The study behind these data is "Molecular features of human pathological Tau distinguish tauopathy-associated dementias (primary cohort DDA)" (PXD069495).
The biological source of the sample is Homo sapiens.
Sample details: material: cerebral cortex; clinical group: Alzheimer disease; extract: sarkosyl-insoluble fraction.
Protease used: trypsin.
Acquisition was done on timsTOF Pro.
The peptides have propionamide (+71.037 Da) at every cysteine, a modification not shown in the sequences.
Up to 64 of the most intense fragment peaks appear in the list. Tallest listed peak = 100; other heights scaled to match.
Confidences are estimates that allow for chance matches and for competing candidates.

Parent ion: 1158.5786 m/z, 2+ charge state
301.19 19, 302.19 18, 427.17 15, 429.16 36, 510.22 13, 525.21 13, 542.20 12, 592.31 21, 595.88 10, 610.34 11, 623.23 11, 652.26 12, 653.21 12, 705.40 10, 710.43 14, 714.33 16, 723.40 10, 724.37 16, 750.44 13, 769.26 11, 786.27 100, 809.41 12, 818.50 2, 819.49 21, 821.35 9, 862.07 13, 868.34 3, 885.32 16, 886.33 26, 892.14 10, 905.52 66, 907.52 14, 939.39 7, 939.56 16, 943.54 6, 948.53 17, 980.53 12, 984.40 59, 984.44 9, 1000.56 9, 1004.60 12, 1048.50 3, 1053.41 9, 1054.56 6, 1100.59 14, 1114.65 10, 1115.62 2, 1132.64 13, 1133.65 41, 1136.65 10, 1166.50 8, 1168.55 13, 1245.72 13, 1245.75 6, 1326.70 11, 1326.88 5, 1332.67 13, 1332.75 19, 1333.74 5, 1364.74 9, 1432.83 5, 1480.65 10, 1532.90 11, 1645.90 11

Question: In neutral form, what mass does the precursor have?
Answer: 2315.143 Da, calculated as (m/z − 1.00728) × 2.

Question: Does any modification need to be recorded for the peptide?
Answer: Yep: cyclisation to pyroglutamate on the N-terminus and oxidation on M20.

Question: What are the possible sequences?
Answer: {"[Gln->pyro-Glu]-QDMPSEDVVSLQVSLINLAM[Oxidation]K": 0.99}

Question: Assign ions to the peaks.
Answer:
  786.27 b7
  905.52 y8
  984.40 b9
  429.16 int PSED
  592.31 y5
  1332.75 y12
  885.32 b8
  1132.64 y10
  1245.72 y11
  1004.60 y9
  542.20 b5
  653.21 b6-H2O
  1645.90 y15
  705.40 y6
  1480.65 b14-H2O
  1053.41 b10-H2O
  1166.50 b11-H2O
  1115.62 y10-NH3